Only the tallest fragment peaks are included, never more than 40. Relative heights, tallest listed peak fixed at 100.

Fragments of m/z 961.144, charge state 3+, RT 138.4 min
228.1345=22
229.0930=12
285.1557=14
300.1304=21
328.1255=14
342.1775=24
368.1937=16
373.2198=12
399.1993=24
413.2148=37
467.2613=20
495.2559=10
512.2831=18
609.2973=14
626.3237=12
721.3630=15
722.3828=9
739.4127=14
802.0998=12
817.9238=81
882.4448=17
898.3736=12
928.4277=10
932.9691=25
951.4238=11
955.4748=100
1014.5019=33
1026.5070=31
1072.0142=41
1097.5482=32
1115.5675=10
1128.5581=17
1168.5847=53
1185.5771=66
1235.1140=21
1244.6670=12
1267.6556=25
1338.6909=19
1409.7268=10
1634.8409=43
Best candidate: INNAVNLDYTQ(deam)PQAAVAAAPHGYQPTR, high
Chemical formula: C126H193N37O41 | Calculated monoisotopic mass: 2880.4155 Da | Species: Drosophila melanogaster | Precursor neutral mass: 2880.410 Da
Marked peaks:
  228.1345 b2
  229.0930 int. NN
  285.1557 int. NAV
  300.1304 int. NNA
  342.1775 b3
  368.1937 int. PQAA
  373.2198 y3
  399.1993 int. NNAV
  413.2148 b4
  467.2613 int. PQAAV
  495.2559 b5-NH3
  512.2831 b5
  609.2973 b6-NH3
  626.3237 b6
  721.3630 y6
  722.3828 b7-NH3
  739.4127 b7
  817.9238 y16++
  882.4448 y17++
  932.9691 y18++
  955.4748 y8
  1014.5019 y19++
  1026.5070 y9
  1072.0142 y20++
  1097.5482 y10
  1128.5581 y21++
  1168.5847 y11
  1185.5771 y22++
  1235.1140 y23++
  1267.6556 y12
  1338.6909 y13
  1409.7268 y14
  1634.8409 y16

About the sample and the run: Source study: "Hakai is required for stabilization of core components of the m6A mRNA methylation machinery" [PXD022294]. Sample species: Drosophila melanogaster. Experimental condition: strain: S2R+; material: cells; genotype: control knockdown (lacZ dsRNA). Proteolysis: trypsin. Acquisition: HCD on Q Exactive Plus.